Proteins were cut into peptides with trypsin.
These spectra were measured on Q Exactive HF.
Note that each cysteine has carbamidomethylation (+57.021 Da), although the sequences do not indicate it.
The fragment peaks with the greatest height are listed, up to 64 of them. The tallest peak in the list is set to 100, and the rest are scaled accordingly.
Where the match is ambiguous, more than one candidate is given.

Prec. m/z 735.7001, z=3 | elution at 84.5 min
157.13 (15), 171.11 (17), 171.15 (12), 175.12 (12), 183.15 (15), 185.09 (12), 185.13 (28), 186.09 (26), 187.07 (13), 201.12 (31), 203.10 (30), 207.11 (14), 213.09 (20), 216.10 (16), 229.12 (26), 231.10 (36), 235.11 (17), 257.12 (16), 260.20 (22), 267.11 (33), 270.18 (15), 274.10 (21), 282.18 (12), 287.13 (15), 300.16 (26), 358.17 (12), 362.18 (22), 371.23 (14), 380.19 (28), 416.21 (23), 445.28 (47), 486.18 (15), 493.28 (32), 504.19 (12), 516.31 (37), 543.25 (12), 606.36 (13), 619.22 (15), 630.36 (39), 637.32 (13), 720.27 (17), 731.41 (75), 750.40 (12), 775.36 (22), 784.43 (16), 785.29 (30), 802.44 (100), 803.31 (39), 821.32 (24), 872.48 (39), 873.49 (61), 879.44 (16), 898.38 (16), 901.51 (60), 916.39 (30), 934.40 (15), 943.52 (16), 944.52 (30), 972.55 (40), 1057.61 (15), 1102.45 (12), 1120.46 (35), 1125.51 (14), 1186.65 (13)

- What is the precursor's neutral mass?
  M = (m/z − 1.00728) × 3 = 2204.078 Da.

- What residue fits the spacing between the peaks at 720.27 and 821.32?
  Observed difference: 101.05. Matching residue: threonine (T). Residue mass: 101.05.

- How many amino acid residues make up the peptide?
  22 amino acid residues.

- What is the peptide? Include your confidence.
  1. SGETEDTTIADIAVATNAGQIK (very high)

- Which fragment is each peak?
  802.44 = y8 | 731.41 = y7 | 901.51 = y9 | 445.28 = y4 | 972.55 = y10 | 630.36 = y6 | 803.31 = b8-H2O | 516.31 = y5 | 231.10 = internal ET | 1120.46 = b11 | 201.12 = internal DI-CO | 203.10 = internal TT | 916.39 = b9-H2O | 185.13 = internal IA | 186.09 = internal NA | 229.12 = internal DI | 300.16 = internal IAD | 821.32 = b8 | 260.20 = y2 | 274.10 = b3 | 213.09 = internal ET-H2O | 720.27 = b7 | 171.11 = internal AV | 257.12 = internal AGQ | 216.10 = internal TN | 784.43 = y8-H2O | 157.13 = internal IA-CO | 934.40 = b9 | 287.13 = internal ATN | 486.18 = b5-H2O | 619.22 = b6 | 371.23 = y3-NH3 | 187.07 = internal GE | 358.17 = internal ATNA | 185.09 = internal TT-H2O | 1102.45 = b11-H2O | 504.19 = b5